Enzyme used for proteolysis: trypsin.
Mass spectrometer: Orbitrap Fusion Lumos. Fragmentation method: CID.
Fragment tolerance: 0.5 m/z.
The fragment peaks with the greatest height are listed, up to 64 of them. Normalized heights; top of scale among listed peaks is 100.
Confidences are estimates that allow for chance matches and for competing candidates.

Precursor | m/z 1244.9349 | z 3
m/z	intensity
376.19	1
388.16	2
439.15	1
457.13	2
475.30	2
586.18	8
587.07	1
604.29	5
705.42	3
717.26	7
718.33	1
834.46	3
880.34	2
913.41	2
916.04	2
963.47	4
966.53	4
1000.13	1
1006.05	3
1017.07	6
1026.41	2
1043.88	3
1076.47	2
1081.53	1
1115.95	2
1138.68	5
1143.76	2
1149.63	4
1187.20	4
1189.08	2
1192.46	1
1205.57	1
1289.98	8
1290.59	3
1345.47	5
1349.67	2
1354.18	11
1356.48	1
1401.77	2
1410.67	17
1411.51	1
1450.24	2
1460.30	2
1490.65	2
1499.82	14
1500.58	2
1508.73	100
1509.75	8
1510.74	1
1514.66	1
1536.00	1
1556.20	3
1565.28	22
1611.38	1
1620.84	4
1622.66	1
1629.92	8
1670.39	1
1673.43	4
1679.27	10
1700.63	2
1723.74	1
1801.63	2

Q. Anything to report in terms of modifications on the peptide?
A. Yes, the peptide is modified: acetylation on the N-terminus and a TMT 6/10/11-plex tag on K32.

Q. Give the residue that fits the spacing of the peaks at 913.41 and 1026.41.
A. For a gap of 113.00, the match is leucine or isoleucine (L/I), with residue mass 113.08.

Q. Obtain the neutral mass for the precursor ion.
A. 3731.783 Da [(m/z − 1.00728) × 3].

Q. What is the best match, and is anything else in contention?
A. (+42.01)-MITSELPVLQDSTNETTAHSDAGSELEETEVK(+229.16), confident, 99%

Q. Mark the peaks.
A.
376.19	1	unknown
388.16	2	unknown
439.15	1	unknown
457.13	2	unknown
475.30	2	unknown
586.18	8	unknown
587.07	1	unknown
604.29	5	unknown
705.42	3	y(4)
717.26	7	b(6)
718.33	1	b(6) isotope
834.46	3	y(5)
880.34	2	y(14)²⁺
913.41	2	b(8)
916.04	2	unknown
963.47	4	y(6)
966.53	4	y(16)²⁺
1000.13	1	unknown
1006.05	3	unknown
1017.07	6	y(17)²⁺
1026.41	2	b(9)
1043.88	3	y(27)³⁺
1076.47	2	y(7)
1081.53	1	unknown
1115.95	2	y(29)³⁺
1138.68	5	y(19)²⁺
1143.76	2	unknown
1149.63	4	y(30)³⁺
1187.20	4	unknown
1189.08	2	y(20)²⁺
1192.46	1	unknown
1205.57	1	unknown
1289.98	8	y(22)²⁺
1290.59	3	unknown
1345.47	5	unknown
1349.67	2	y(10)
1354.18	11	y(23)²⁺
1356.48	1	unknown
1401.77	2	unknown
1410.67	17	y(24)²⁺
1411.51	1	unknown
1450.24	2	unknown
1460.30	2	unknown
1490.65	2	unknown
1499.82	14	y(26)-H2O²⁺
1500.58	2	unknown
1508.73	100	y(26)²⁺
1509.75	8	unknown
1510.74	1	unknown
1514.66	1	unknown
1536.00	1	unknown
1556.20	3	unknown
1565.28	22	b(29)²⁺ or y(27)²⁺
1611.38	1	unknown
1620.84	4	unknown
1622.66	1	unknown
1629.92	8	unknown
1670.39	1	unknown
1673.43	4	y(29)²⁺
1679.27	10	b(31)²⁺
1700.63	2	b(15)
1723.74	1	unknown
1801.63	2	unknown